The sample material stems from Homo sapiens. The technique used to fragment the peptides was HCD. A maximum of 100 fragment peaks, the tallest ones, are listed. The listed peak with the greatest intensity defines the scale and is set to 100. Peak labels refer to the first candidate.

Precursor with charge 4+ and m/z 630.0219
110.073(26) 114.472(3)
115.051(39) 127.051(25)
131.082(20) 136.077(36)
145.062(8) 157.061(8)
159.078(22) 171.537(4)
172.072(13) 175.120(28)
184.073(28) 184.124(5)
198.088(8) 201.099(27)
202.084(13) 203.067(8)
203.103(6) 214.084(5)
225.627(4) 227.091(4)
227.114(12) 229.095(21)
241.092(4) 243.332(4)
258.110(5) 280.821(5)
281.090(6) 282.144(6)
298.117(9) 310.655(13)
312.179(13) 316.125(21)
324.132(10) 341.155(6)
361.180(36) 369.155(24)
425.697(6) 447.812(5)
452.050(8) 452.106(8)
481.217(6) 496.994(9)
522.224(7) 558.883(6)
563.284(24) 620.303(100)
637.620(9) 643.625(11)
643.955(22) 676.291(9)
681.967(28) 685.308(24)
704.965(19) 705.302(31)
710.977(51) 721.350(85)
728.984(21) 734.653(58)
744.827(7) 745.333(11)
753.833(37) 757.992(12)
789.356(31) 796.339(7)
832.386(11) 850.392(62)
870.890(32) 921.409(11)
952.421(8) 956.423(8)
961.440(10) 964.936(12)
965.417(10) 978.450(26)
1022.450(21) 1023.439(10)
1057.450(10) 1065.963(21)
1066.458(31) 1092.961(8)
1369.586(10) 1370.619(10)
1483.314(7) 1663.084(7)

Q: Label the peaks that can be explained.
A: imm H = 110.073, b2 = 115.051, internal GS-H2O = 127.051, internal SA-CO = 131.082, imm Y = 136.077, internal GS = 145.062, internal SA = 159.078, b3 = 172.072, y1 = 175.120, internal GGS-H2O = 184.073, a4 = 201.099, internal GGS = 202.084, internal SD = 203.067, b4 = 229.095, internal QE = 258.110, y5^2 = 282.144, b5-H2O = 298.117, y6^2 = 310.655, y2 = 312.179, b5 = 316.125, y7^2 = 361.180, b6-H2O = 369.155, y8^2 = 425.697, y9-NH3^2 = 481.217, internal YQET = 522.224, y5 = 563.284, y6 = 620.303, y18^3 = 643.625, y18^3 isotope = 643.955, y13-H2O^2 = 676.291, y19^3 = 681.967, y13^2 = 685.308, y20^3 = 710.977, y7 = 721.350, y21^3 = 734.653, y14-H2O^2 = 744.827, y14-NH3^2 = 745.333, y14^2 = 753.833, y15^2 = 789.356, y8-H2O = 832.386, y8 = 850.392, y16^2 = 870.890, y17^2 = 921.409, y18-NH3^2 = 956.423, y9-NH3 = 961.440, y18^2 = 964.936, y9 = 978.450, y19^2 = 1022.450, y20-NH3^2 = 1057.450, y20^2 = 1065.963, y20^2 isotope = 1066.458, y21-NH3^2 = 1092.961, y13 = 1369.586

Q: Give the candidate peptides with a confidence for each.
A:
1. GGGGSASDSTYAHGNGYQETGGGHHR	confident, 99%